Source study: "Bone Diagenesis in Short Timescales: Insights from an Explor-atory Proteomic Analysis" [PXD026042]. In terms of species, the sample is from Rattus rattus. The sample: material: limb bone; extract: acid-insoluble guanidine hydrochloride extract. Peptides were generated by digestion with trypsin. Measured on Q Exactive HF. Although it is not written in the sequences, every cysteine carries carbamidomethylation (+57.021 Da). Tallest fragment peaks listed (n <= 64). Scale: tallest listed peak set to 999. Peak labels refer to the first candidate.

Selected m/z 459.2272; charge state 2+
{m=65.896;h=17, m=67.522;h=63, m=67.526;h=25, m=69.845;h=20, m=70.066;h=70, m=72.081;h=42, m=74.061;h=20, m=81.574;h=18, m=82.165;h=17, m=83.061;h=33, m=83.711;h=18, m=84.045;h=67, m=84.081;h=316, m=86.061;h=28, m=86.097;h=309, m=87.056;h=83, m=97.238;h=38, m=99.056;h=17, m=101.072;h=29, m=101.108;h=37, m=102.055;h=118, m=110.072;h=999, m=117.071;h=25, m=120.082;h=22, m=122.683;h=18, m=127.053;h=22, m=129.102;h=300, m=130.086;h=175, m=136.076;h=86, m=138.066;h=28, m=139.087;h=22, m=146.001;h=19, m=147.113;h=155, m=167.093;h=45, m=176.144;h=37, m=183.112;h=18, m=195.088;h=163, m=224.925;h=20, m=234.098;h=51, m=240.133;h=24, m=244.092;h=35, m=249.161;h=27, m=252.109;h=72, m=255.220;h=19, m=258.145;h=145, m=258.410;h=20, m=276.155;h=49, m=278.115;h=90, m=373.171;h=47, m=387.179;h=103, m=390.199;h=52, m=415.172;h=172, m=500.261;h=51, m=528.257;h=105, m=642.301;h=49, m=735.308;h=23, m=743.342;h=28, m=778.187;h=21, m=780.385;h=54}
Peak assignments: E-H2O immonium 84.05, K-NH3 immonium 84.08, L/I immonium 86.10, N immonium 87.06, K immonium 101.11, E immonium 102.06, H immonium 110.07, y(1)-H2O 129.10, y(1)-NH3 130.09, Y immonium 136.08, y(1) 147.11, a(2) 167.09, b(2) 195.09, b(3)-H2O 234.10, int(NE) 244.09, b(3) 252.11, y(2)-H2O 258.15, y(2) 276.16, int(GGY) 278.12, y(3)-NH3 373.17, a(4) 387.18, y(3) 390.20, b(4) 415.17, a(5) 500.26, b(5) 528.26, b(6) 642.30, y(7) 780.39
Suggested sequence: HGGYLNEK [99%]
Modified residues: none
Formula: C40H60N12O13
Calculated mass: 916.4403 Da
Precursor error: -0.5 ppm
Share of listed intensity explained: 82%
Bonds covered: 7 of 7
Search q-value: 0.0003
Protein: SPARC-like protein 1 (Sparcl1, P24054)
Precursor neutral mass: 916.440 Da